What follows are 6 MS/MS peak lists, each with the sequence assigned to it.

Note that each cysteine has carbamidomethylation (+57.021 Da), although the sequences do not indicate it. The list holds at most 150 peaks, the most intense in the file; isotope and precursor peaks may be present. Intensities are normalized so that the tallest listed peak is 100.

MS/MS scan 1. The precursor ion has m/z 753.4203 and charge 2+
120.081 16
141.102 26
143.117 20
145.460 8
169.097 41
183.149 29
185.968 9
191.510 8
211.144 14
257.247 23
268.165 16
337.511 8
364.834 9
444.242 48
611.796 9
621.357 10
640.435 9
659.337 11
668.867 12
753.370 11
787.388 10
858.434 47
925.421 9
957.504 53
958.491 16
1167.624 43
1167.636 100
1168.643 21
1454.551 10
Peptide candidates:
* VAPAPIVAQSQPAEK: confident
Elemental formula: C67H112N18O21
Calculated mass: 1504.8249 Da
Bond coverage: 7 of 14
Protein's organism: Flavobacterium johnsoniae
Specificity: one end was not made by the enzyme
Fragment matches:
y11 1167.636
y9 957.504
y4 444.242
y8 858.434
internal AP 169.097
internal PI-28 183.149
internal AP-28 141.102
y11 iso1 1168.643
a2 143.117
b3 268.165
internal PI 211.144
y6 659.337
y7 787.388

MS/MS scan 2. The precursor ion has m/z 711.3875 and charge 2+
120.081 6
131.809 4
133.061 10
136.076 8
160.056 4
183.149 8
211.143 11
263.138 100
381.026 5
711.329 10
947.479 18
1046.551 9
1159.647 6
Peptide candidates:
* KNDELYAIVLPF: fairly confident
Elemental formula: C68H104N14O19
Calculated mass: 1420.7602 Da
Bond coverage: 3 of 11
Specificity: one end was not made by the enzyme
Fragment matches:
y2 263.138
b8 947.479
internal LP 211.143
b9 1046.551
imm(Y) 136.076
internal LP-28 183.149
b10 1159.647
imm(F) 120.081

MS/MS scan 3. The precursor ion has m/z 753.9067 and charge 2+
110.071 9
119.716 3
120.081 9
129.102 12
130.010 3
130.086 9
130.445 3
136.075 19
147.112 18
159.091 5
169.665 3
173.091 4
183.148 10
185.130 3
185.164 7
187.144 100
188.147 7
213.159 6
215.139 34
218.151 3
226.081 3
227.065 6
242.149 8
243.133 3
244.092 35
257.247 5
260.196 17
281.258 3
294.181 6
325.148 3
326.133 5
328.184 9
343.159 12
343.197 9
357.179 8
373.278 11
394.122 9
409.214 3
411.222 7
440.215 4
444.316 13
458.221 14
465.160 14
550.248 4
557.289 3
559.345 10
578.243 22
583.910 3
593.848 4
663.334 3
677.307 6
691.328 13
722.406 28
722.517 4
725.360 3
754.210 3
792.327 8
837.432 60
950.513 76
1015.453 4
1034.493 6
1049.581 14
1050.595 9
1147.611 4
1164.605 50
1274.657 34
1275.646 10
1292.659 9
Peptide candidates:
* TLQDVIDYDAILK: confident
Elemental formula: C68H111N15O23
Calculated mass: 1505.7977 Da
Bond coverage: 11 of 12
Specificity: one end was not made by the enzyme
Fragment matches:
a2 187.144
y8 950.513
y7 837.432
y10 1164.605
internal QD 244.092
b2 215.139
y11-18 1274.657
y6 722.406
imm(Y) 136.075
y1 147.112
y2 260.196
y9 1049.581
b4 458.221
internal DYDA 465.160
y4 444.316
internal QDV 343.159
y1-18 129.102
y3 373.278
y5 559.345
y1-17 130.086
b3 343.197
y11 1292.659
internal DYD 394.122
internal DVI 328.184
internal LQ 242.149
a2 iso1 188.147
internal VI-28 185.164
internal VI 213.159
b4-18 440.215
b5 557.289

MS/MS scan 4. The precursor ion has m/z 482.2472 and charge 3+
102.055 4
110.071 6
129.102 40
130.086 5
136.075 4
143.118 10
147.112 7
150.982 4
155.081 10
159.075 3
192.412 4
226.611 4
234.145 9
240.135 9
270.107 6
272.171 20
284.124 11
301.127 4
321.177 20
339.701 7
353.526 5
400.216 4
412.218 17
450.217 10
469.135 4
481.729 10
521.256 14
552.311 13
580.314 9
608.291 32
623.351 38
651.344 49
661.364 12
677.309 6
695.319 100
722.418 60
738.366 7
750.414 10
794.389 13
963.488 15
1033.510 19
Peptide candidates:
* PGEKPAAVSSAESSK: confident
Elemental formula: C60H101N17O24
Calculated mass: 1443.7205 Da
Bond coverage: 12 of 14
Protein's organism: Flavobacterium johnsoniae
Specificity: one end was not made by the enzyme
Fragment matches:
y7 695.319
a8 722.418
b7 651.344
y1-18 129.102
a7 623.351
y6 608.291
y3 321.177
y11 1033.510
b4 412.218
y5 521.256
a6 552.311
y8 794.389
b3 284.124
b2 155.081
b8 750.414
y4 450.217
b6 580.314
y2 234.145
internal PAA 240.135
y1 147.112
y7-18 677.309
y1-17 130.086
imm(E) 102.055
internal SA 159.075

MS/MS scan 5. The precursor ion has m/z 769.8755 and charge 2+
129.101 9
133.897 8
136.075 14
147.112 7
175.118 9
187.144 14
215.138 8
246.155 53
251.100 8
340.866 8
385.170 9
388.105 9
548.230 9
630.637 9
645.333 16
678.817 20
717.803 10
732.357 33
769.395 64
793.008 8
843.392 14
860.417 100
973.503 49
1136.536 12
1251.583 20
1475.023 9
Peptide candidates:
* SSIDYIQSGNIDAR: confident
Elemental formula: C64H103N19O25
Calculated mass: 1537.7372 Da
Bond coverage: 7 of 13
Protein's organism: Flavobacterium johnsoniae
Specificity: one end was not made by the enzyme
Fragment matches:
y8 860.417
y2 246.155
y9 973.503
y7 732.357
y11 1251.583
y6 645.333
imm(Y) 136.075
y8-17 843.392
b5-18 548.230
y1 175.118
b4-18 385.170

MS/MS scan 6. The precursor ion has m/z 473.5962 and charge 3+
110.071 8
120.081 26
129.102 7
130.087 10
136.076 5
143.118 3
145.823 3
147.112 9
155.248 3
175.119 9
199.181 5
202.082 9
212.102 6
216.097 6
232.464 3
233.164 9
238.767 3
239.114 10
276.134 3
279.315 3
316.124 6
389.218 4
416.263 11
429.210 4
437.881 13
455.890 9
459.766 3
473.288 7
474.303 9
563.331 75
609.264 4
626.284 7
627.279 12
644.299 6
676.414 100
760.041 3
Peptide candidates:
* SNNLNTVIFQIR: confident
Elemental formula: C62H103N19O19
Calculated mass: 1417.7678 Da
Bond coverage: 8 of 11
Fragment matches:
y5 676.414
y4 563.331
imm(F) 120.081
b6-17 627.279
y3 416.263
y1 175.119
b2 202.082
b6-18 626.284
b3 316.124
internal NT 216.097
b6 644.299
internal IFQ 389.218
b4 429.210
internal FQ 276.134

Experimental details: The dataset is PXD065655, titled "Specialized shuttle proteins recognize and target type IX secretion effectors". Source organism: Flavobacterium johnsoniae. Proteolytic enzyme: trypsin. Mass spectrometer: Q Exactive Plus. Multiply charged fragments may be listed at their singly charged m/z, since the data were charge-deconvoluted.